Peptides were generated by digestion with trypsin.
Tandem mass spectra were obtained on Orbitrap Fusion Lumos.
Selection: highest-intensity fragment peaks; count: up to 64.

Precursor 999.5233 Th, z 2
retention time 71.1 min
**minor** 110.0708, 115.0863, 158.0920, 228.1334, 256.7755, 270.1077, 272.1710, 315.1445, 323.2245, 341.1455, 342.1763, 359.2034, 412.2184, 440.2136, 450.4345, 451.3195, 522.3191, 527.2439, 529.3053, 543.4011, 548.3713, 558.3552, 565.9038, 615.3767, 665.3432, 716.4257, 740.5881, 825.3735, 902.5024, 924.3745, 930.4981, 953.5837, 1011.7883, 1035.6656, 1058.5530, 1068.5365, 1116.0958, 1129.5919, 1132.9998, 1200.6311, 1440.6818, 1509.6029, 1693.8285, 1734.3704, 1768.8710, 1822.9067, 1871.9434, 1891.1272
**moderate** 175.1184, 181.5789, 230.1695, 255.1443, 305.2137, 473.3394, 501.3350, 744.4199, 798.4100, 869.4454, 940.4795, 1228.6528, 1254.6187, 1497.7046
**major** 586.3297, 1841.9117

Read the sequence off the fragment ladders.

Converting the precursor at m/z 999.5233 (2+) to neutral mass gives 1997.032 Da.

y ladder as read from the C-terminus, with water plus a proton (19.018) as the base:
y1 175.1184: +156.1006 = R
y2 272.1710: +97.0526 = P
y3 359.2034: +87.0324 = S
y5 529.3053: +170.1019 = possibly A + V, or G + L/I (order not shown)
y6 586.3297: +57.0244 = G
y8 798.4100: +212.0803 = possibly D + P (order not shown)
y9 869.4454: +71.0354 = A
y10 940.4795: +71.0341 = A
y11 1068.5365: +128.0570 = Q
y12 1254.6187: +186.0822 = W
y? 1440.6818: +186.0631 = possibly W, or A + D, or E + G (order not shown)
y? 1497.7046: +57.0228 = G
Final y -> MH+: 500.33 = possibly P + V, after taking off the terminal +304.21 (order not shown)

b ions: N-terminus first, starting mass one proton (1.007):
b2 501.3350: +500.3277 = possibly P + V, after taking off the terminal +304.21 (order not shown)
b3 558.3552: +57.0202 = G
b4 615.3767: +57.0215 = G
b5 744.4199: +129.0432 = E
b6 930.4981: +186.0782 = W
b7 1058.5530: +128.0549 = Q
b8 1129.5919: +71.0389 = A
b9 1200.6311: +71.0392 = A

Reading, N- to C-terminus: [500.3277 Da]GGEWQAA[212.0803 Da]G[170.1019 Da]SPR (unresolved stretches are given as masses).

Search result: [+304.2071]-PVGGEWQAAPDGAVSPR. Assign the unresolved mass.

500.3277 = [+304.2071]-PV (calculated 500.328)
212.0803 = PD (calculated 212.080)
170.1019 = AV (calculated 170.106)
The peptide's calculated mass is 1997.029 Da.

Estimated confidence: near certain, 99%
Fragment matches: 586.3297: y6; 305.2137: cleaved tag; 255.1443: y2-NH3; 744.4199: b5; 175.1184: y1; 501.3350: b2; 473.3394: a2; 798.4100: y8; 1254.6187: y12; 940.4795: y10; 1497.7046: y15; 869.4454: y9; 272.1710: y2; 342.1763: y3-NH3; 270.1077: PDG internal; 341.1455: APDG internal; 1129.5919: b8; 1058.5530: b7; 558.3552: b3; 930.4981: b6; 527.2439: PDGAVS internal; 615.3767: b4; 902.5024: a6; 315.1445: WQ internal; 1068.5365: y11; 440.2136: PDGAV internal; 359.2034: y3; 1200.6311: b9; 158.0920: y1-NH3; 716.4257: a5; 228.1334: GAV internal; 1440.6818: y14; 529.3053: y5